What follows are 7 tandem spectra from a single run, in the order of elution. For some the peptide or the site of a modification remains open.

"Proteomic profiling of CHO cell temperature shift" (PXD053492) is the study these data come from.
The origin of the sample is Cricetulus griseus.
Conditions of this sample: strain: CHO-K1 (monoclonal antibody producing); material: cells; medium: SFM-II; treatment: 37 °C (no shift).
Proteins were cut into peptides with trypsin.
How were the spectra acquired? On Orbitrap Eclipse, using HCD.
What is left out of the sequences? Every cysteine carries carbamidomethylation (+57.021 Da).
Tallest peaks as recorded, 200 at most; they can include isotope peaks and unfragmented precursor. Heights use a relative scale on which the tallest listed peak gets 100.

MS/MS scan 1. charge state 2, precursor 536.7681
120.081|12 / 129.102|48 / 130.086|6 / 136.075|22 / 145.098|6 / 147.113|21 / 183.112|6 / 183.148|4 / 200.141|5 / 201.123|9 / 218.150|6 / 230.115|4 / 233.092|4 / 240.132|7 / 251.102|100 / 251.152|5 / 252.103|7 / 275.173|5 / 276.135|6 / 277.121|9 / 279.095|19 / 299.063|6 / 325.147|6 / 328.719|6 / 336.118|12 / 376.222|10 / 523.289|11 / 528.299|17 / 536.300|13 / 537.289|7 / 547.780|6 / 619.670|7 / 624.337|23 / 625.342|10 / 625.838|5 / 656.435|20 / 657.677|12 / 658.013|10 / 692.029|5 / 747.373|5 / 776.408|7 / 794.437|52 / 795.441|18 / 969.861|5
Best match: DYGLTFTQK, very strong
Modifications: none | Peptide ends: one end was not made by the enzyme | Residues whose order the peaks leave open: D1-Y2
Fragment assignments:
m/z 120.081: Imm-F
m/z 129.102: y1-H2O
m/z 130.086: y1-NH3
m/z 136.075: Imm-Y
m/z 147.113: y1
m/z 230.115: internal TQ
m/z 251.102: a2
m/z 252.103: a2 iso1
m/z 275.173: y2
m/z 279.095: b2
m/z 336.118: b3
m/z 376.222: y3
m/z 523.289: y4
m/z 624.337: y5
m/z 625.342: y5 iso1
m/z 794.437: y7
m/z 795.441: y7 iso1

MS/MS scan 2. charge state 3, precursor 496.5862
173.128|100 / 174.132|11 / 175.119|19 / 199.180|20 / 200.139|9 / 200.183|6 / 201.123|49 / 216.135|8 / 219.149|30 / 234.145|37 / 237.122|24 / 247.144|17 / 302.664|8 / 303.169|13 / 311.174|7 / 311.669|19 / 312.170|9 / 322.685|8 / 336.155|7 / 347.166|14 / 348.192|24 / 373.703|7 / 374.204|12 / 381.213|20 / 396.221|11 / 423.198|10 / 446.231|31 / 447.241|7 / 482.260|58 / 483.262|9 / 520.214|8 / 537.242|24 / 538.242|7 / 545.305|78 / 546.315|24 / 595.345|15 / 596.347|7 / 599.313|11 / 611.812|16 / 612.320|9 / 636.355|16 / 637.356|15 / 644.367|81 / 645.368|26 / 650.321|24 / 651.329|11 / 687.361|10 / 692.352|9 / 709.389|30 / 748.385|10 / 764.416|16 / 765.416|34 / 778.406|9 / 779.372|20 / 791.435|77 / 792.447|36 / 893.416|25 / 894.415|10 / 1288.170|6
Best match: N(deam)GIHNLENITFSK, strong
Modifications: deamidation on N1 | Residues whose order the peaks leave open: N1-H4, S12-K13
Fragment assignments:
m/z 216.135: y2-H2O
m/z 234.145: y2
m/z 336.155: internal TFS
m/z 381.213: y3
m/z 423.198: b4
m/z 482.260: y4
m/z 483.262: y4 iso1
m/z 520.214: b5-NH3
m/z 537.242: b5
m/z 538.242: b5 iso1
m/z 595.345: y5
m/z 596.347: y5 iso1
m/z 650.321: b6
m/z 651.329: b6 iso1
m/z 709.389: y6
m/z 779.372: b7
m/z 893.416: b8
m/z 894.415: b8 iso1

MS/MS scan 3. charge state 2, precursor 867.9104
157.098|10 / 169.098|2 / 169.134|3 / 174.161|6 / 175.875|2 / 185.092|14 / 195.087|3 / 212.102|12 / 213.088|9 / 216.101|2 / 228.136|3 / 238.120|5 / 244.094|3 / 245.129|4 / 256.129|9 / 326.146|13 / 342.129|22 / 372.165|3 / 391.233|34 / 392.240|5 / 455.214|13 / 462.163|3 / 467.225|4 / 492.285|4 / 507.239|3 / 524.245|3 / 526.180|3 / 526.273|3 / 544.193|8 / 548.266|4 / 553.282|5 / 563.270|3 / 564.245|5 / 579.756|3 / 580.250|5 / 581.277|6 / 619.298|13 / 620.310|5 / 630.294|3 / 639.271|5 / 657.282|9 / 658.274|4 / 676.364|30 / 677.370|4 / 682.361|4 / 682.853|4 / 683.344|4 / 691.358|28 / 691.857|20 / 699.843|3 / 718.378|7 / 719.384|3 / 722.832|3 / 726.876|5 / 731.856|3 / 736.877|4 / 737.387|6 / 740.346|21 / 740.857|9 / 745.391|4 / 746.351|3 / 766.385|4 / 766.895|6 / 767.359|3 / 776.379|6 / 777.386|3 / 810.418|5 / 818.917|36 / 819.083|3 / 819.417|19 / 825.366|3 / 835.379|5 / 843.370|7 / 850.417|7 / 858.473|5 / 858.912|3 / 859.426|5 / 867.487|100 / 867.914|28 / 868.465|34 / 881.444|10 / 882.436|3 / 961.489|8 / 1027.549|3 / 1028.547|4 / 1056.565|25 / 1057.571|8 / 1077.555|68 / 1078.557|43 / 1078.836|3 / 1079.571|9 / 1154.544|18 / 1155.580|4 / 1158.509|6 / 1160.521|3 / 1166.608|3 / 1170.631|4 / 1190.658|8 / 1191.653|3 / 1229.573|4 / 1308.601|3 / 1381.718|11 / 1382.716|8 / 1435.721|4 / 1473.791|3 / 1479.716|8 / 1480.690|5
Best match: SPAPNNPTLS(ph)PSTPFK, very strong
Modifications: phosphorylation on S10 | Residues whose order the peaks leave open: S1-P2, P4-N5, P7-L9, P11-S12, P14-K16
Fragment assignments:
m/z 157.098: a2
m/z 169.098: internal PA
m/z 185.092: b2
m/z 212.102: internal PN
m/z 228.136: a3
m/z 238.120: b3-H2O
m/z 245.129: internal PF
m/z 256.129: b3
m/z 326.146: internal PNN
m/z 391.233: y3
m/z 392.240: y3 iso1
m/z 467.225: b5
m/z 492.285: y4
m/z 524.245: internal PNNPT
m/z 564.245: b6-NH3
m/z 581.277: b6
m/z 676.364: y6
m/z 677.370: y6 iso1
m/z 691.358: y13-H3PO4²⁺
m/z 691.857: y13-H3PO4²⁺ iso1
m/z 726.876: y14-H3PO4²⁺
m/z 740.346: y13²⁺
m/z 745.391: y7-H3PO4
m/z 767.359: y14-NH3²⁺
m/z 818.917: p-H3PO4²⁺
m/z 819.417: p-H3PO4²⁺ iso1
m/z 825.366: y7-H2O
m/z 843.370: y7
m/z 858.473: y8-H3PO4
m/z 858.912: p-H2O²⁺
m/z 867.914: p²⁺
m/z 961.489: b10-H3PO4
m/z 1056.565: y10-H3PO4
m/z 1057.571: y10-H3PO4 iso1
m/z 1154.544: y10
m/z 1170.631: y11-H3PO4
m/z 1381.718: y13-H3PO4
m/z 1382.716: y13-H3PO4 iso1
m/z 1479.716: y13

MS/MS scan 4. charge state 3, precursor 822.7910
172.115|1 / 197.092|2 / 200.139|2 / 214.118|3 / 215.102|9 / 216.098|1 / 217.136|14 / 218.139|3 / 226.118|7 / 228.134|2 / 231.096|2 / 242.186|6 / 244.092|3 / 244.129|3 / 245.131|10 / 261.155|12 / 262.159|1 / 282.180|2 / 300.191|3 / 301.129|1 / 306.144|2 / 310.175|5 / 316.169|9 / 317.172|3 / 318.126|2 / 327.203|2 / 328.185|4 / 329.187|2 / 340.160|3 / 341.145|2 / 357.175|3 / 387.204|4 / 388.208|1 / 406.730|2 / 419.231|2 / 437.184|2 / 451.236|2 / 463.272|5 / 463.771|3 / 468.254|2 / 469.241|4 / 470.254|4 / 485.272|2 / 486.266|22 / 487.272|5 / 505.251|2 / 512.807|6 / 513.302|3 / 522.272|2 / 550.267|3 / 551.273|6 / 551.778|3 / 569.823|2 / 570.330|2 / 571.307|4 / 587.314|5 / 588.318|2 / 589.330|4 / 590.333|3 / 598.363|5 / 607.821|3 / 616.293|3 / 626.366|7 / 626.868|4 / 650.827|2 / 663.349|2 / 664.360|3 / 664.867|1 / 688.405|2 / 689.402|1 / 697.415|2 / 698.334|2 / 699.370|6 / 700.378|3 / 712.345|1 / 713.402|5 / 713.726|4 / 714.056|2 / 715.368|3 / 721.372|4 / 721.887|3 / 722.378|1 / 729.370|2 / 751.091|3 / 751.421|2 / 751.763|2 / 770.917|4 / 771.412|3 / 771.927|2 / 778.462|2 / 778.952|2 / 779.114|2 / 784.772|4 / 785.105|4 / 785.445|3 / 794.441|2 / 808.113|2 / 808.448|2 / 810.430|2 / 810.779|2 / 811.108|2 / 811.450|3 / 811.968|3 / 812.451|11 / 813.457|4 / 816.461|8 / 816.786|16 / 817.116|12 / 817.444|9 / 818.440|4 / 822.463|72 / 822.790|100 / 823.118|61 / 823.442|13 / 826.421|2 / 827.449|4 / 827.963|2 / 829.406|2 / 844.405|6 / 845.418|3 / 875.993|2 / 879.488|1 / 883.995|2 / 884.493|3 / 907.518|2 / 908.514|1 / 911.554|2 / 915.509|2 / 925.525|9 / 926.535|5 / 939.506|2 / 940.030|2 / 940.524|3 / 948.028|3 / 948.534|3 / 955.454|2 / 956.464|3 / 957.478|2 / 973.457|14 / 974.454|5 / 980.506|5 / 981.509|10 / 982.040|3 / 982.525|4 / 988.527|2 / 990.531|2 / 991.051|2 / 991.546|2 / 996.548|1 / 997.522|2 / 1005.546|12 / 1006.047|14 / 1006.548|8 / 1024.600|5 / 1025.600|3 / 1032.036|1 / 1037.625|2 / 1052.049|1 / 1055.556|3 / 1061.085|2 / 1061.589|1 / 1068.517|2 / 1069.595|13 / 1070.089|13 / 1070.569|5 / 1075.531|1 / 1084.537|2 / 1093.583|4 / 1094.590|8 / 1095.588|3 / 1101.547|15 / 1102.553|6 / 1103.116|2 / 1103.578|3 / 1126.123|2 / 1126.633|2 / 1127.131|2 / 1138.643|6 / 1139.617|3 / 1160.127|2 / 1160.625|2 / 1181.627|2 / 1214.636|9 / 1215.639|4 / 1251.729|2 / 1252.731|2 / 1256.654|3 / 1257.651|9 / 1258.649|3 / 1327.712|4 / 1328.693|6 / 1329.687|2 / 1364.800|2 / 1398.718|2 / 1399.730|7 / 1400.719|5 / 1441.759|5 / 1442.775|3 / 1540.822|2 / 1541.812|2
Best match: (carb)-ATLKDQLIVNLLKEEQTPQNK, moderate
Fragment assignments:
m/z 200.139: internal NL-CO
m/z 214.118: internal VN
m/z 216.098: b2
m/z 226.118: internal PQ
m/z 228.134: internal NL
m/z 242.186: internal LK
m/z 244.092: internal DQ
m/z 244.129: y2-NH3
m/z 261.155: y2
m/z 262.159: y2 iso1
m/z 327.203: internal IVN
m/z 340.160: internal PQN
m/z 357.175: internal DQL
m/z 468.254: y4-H2O
m/z 469.241: y4-NH3
m/z 485.272: internal LKDQ
m/z 486.266: y4
m/z 487.272: y4 iso1
m/z 513.302: b9²⁺
m/z 551.273: y9²⁺
m/z 551.778: y9²⁺ iso1
m/z 587.314: y5
m/z 588.318: y5 iso1
m/z 607.821: y10²⁺
m/z 664.360: y11²⁺
m/z 664.867: y11²⁺ iso1
m/z 698.334: y6-NH3
m/z 715.368: y6
m/z 721.372: y12²⁺
m/z 751.091: y19³⁺
m/z 751.421: y19³⁺ iso1
m/z 770.917: y13²⁺
m/z 771.412: y13²⁺ iso1
m/z 784.772: y20³⁺
m/z 785.105: y20³⁺ iso1
m/z 785.445: y20³⁺ iso2
m/z 811.968: b14²⁺
m/z 816.786: p-H2O³⁺
m/z 817.116: p-H2O³⁺ iso1
m/z 817.444: p-H2O³⁺ iso2
m/z 822.790: p³⁺
m/z 823.118: p³⁺ iso1
m/z 827.449: y14²⁺
m/z 844.405: y7
m/z 883.995: y15²⁺
m/z 884.493: y15²⁺ iso1
m/z 939.506: y16-NH3²⁺
m/z 940.524: b16²⁺
m/z 948.028: y16²⁺
m/z 948.534: y16²⁺ iso1
m/z 955.454: y8-H2O
m/z 956.464: y8-H2O iso1
m/z 973.457: y8
m/z 974.454: y8 iso1
m/z 982.040: b17-H2O²⁺
m/z 982.525: b17-NH3²⁺
m/z 991.051: b17²⁺
m/z 991.546: b17²⁺ iso1
m/z 996.548: y17-H2O²⁺
m/z 1005.546: y17²⁺
m/z 1006.047: y17²⁺ iso1
m/z 1006.548: y17²⁺ iso2
m/z 1061.085: y18-NH3²⁺
m/z 1061.589: y18-NH3²⁺ iso1
m/z 1069.595: y18²⁺
m/z 1070.089: y18²⁺ iso1
m/z 1084.537: y9-NH3
m/z 1094.590: b19-H2O²⁺
m/z 1101.547: y9
m/z 1102.553: y9 iso1
m/z 1126.123: y19²⁺
m/z 1126.633: y19²⁺ iso1
m/z 1127.131: y19²⁺ iso2
m/z 1139.617: b10
m/z 1214.636: y10
m/z 1215.639: y10 iso1
m/z 1327.712: y11
m/z 1441.759: y12
m/z 1540.822: y13

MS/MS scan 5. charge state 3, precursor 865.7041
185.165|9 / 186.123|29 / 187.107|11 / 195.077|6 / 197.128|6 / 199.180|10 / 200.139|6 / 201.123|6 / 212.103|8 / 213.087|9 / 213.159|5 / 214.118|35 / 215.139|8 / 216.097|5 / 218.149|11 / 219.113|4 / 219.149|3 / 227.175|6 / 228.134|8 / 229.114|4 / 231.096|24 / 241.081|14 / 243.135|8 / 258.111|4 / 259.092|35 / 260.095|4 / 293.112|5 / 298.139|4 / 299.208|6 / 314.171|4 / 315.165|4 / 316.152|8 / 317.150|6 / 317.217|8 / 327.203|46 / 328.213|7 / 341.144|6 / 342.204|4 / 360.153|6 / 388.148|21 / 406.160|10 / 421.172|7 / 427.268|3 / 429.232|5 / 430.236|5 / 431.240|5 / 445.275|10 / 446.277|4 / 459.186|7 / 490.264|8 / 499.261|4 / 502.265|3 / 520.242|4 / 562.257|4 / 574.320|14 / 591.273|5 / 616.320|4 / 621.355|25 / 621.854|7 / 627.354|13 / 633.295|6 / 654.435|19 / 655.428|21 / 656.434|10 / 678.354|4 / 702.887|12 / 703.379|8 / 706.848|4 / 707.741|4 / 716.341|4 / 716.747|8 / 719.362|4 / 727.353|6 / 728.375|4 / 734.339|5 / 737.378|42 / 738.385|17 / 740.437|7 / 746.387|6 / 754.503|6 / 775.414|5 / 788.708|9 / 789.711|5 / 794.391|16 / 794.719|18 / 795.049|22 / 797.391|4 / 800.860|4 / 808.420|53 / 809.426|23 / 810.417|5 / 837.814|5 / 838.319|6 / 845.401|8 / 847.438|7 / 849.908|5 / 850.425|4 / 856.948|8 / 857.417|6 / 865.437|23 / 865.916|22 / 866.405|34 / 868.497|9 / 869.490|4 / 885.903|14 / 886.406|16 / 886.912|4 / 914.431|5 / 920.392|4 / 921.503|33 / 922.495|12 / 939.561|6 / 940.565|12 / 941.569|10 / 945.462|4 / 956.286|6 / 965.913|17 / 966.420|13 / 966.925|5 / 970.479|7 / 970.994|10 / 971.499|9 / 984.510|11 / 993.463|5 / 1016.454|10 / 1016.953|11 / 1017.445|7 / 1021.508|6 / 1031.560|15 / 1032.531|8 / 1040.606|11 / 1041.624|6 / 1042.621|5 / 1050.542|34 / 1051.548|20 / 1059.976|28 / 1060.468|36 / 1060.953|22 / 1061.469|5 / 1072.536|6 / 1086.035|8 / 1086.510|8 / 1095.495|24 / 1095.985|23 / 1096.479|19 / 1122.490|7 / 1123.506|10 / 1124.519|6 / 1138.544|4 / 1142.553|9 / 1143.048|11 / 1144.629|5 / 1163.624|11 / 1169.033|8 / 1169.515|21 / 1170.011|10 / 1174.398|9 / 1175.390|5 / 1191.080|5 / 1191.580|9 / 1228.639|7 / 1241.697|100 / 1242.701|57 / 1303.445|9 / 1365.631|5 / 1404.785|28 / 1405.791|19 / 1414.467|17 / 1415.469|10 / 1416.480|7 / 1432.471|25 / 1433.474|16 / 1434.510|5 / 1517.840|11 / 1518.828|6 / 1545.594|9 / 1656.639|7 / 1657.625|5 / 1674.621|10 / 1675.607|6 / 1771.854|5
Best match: EEFASTCPDDEEIELAYEQVAK with a sodium ion in place of a proton (+21.982 Da); the site is not settled, strong
Fragment assignments:
m/z 200.139: y2-H2O
m/z 201.123: y2-NH3
m/z 218.149: y2
m/z 231.096: a2
m/z 241.081: b2-H2O
m/z 259.092: b2
m/z 260.095: b2 iso1
m/z 299.208: y3-H2O
m/z 314.171: internal ELA
m/z 317.217: y3
m/z 388.148: b3-H2O
m/z 406.160: b3
m/z 421.172: internal YEQ
m/z 427.268: y4-H2O
m/z 445.275: y4
m/z 446.277: y4 iso1
m/z 459.186: b4-H2O
m/z 520.242: internal YEQV
m/z 574.320: y5
m/z 719.362: y6-H2O
m/z 737.378: y6
m/z 738.385: y6 iso1
m/z 808.420: y7
m/z 809.426: y7 iso1
m/z 885.903: y15²⁺
m/z 886.406: y15²⁺ iso1
m/z 886.912: y15²⁺ iso2
m/z 921.503: y8
m/z 965.913: y16²⁺
m/z 966.420: y16²⁺ iso1
m/z 966.925: y16²⁺ iso2
m/z 1016.454: y17²⁺
m/z 1016.953: y17²⁺ iso1
m/z 1017.445: y17²⁺ iso2
m/z 1032.531: y9-H2O
m/z 1050.542: y9
m/z 1051.548: y9 iso1
m/z 1059.976: y18²⁺
m/z 1095.495: y19²⁺
m/z 1163.624: y10
m/z 1169.033: y20²⁺
m/z 1174.398: b10
m/z 1303.445: b11
m/z 1414.467: b12-H2O
m/z 1415.469: b12-H2O iso1
m/z 1416.480: b12-H2O iso2
m/z 1432.471: b12
m/z 1433.474: b12 iso1
m/z 1545.594: b13
m/z 1674.621: b14

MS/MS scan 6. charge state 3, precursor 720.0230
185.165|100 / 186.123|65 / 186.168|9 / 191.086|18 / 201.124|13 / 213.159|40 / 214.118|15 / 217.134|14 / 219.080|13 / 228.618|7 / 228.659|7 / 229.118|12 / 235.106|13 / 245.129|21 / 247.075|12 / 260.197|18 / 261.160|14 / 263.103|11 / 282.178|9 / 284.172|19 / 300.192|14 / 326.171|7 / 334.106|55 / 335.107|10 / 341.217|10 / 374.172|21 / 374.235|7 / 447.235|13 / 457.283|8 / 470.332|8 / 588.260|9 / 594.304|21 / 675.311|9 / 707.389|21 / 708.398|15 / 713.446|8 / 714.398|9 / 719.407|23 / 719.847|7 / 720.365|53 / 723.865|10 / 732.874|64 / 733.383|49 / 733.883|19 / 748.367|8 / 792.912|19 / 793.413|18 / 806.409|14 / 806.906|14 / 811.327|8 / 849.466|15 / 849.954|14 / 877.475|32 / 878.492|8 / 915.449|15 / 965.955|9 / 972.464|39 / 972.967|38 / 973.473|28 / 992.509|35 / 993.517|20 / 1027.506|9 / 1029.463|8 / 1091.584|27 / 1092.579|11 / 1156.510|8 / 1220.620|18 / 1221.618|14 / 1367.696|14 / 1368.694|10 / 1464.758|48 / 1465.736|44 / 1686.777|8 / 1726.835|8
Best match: VLSMDFPFEVDGLLFYHK picked at isotope +1, very strong
Modifications: none | Residues whose order the peaks leave open: V1-L2, G12-L13, H17-K18
Fragment assignments:
m/z 185.165: a2
m/z 186.168: a2 iso1
m/z 191.086: internal SM-CO
m/z 201.124: internal LS
m/z 213.159: b2
m/z 217.134: internal FP-CO
m/z 219.080: internal SM
m/z 229.118: internal EV
m/z 235.106: internal DF-CO
m/z 245.129: internal FP
m/z 247.075: internal MD
m/z 261.160: internal LF
m/z 263.103: internal DF
m/z 282.178: b3-H2O
m/z 284.172: y2
m/z 300.192: b3
m/z 334.106: internal SMD
m/z 335.107: internal SMD iso1
m/z 374.172: internal PFE
m/z 447.235: y3
m/z 594.304: y4
m/z 675.311: b6-H2O
m/z 707.389: y5
m/z 708.398: y5 iso1
m/z 723.865: y12-H2O²⁺
m/z 732.874: y12²⁺
m/z 806.409: y13²⁺
m/z 806.906: y13²⁺ iso1
m/z 877.475: y7
m/z 992.509: y8
m/z 993.517: y8 iso1
m/z 1091.584: y9
m/z 1092.579: y9 iso1
m/z 1220.620: y10
m/z 1221.618: y10 iso1
m/z 1367.696: y11
m/z 1368.694: y11 iso1
m/z 1464.758: y12
m/z 1726.835: y14

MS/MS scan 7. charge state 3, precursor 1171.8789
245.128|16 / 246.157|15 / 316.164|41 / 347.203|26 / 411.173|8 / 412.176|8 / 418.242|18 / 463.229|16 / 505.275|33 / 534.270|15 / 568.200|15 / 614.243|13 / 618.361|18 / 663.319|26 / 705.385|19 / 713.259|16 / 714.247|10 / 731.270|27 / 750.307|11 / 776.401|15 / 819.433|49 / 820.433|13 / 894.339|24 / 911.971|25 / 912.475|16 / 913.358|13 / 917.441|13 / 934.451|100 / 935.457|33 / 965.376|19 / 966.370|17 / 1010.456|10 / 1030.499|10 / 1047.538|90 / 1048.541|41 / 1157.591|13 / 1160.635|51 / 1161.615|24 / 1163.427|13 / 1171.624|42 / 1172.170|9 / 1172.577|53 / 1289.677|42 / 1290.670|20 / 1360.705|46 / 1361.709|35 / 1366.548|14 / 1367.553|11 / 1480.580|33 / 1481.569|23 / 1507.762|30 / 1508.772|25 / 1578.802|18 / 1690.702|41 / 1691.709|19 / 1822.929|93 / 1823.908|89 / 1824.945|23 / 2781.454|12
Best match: SGMYEYYASEGQNPLPFAFAELIDNSLSATAR picked at isotope +1, very strong
Modifications: none | Residues whose order the peaks leave open: S1-E5, S9-Q12, P14-L15, P16-F17, A31-R32
Fragment assignments:
m/z 245.128: internal PF
m/z 246.157: y2
m/z 316.164: internal PFA
m/z 347.203: y3
m/z 418.242: y4
m/z 505.275: y5
m/z 534.270: internal PFAFA
m/z 568.200: b5
m/z 618.361: y6
m/z 705.385: y7
m/z 713.259: b6-H2O
m/z 731.270: b6
m/z 819.433: y8
m/z 820.433: y8 iso1
m/z 894.339: b7
m/z 911.971: y17²⁺
m/z 912.475: y17²⁺ iso1
m/z 917.441: y9-NH3
m/z 934.451: y9
m/z 935.457: y9 iso1
m/z 965.376: b8
m/z 1030.499: y10-NH3
m/z 1047.538: y10
m/z 1048.541: y10 iso1
m/z 1157.591: y22-H2O²⁺
m/z 1160.635: y11
m/z 1163.427: b10-H2O
m/z 1289.677: y12
m/z 1290.670: y12 iso1
m/z 1360.705: y13
m/z 1361.709: y13 iso1
m/z 1366.548: b12
m/z 1367.553: b12 iso1
m/z 1480.580: b13
m/z 1507.762: y14
m/z 1508.772: y14 iso1
m/z 1578.802: y15
m/z 1690.702: b15
m/z 1691.709: b15 iso1
m/z 1822.929: y17